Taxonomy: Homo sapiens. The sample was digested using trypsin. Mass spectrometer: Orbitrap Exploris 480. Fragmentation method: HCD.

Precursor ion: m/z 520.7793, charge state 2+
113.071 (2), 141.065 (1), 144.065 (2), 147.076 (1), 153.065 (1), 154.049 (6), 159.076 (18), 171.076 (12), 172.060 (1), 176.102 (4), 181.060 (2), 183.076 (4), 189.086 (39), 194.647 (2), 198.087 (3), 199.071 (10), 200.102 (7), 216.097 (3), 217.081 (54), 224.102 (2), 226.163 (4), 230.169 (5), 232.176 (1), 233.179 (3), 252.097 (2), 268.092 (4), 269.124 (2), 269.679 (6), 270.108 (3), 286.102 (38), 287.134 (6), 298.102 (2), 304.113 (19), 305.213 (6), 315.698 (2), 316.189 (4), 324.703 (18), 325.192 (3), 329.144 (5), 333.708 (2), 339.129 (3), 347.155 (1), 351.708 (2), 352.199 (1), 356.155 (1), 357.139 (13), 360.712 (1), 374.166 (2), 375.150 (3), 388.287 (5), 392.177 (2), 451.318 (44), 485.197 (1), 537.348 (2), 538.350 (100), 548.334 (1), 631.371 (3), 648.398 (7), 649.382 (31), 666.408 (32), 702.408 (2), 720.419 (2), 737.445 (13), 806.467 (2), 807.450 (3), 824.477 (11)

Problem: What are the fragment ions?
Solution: 451.318 is y1 +K[TMTpro]; 538.350 is y2 +S; 666.408 is y3 +Q; 737.445 is y4 +A; 824.477 is y5 +S; 217.081 is b2 +SE; 304.113 is b3 +S; 375.150 is b4 +A; 648.398 is y3-H2O; 649.382 is y3-NH3; 720.419 is y4-NH3; 360.712 is y4-NH3++; 806.467 is y5-H2O; 807.450 is y5-NH3; 199.071 is b2-H2O; 286.102 is b3-H2O; 357.139 is b4-H2O; 485.197 is b5-H2O; 189.086 is a2; 347.155 is a4; 141.065 is int SA-H2O; 159.076 is int SA; 198.087 is int QS-H2O; 200.102 is int AQ; 216.097 is int QS; 269.124 is int SAQ-H2O; 287.134 is int SAQ; 374.166 is int SAQS; 305.213 is tag ion

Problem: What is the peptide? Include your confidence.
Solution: SESAQSK[TMTpro]
Probability correct: 0.99

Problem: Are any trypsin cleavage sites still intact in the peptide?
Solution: There are none.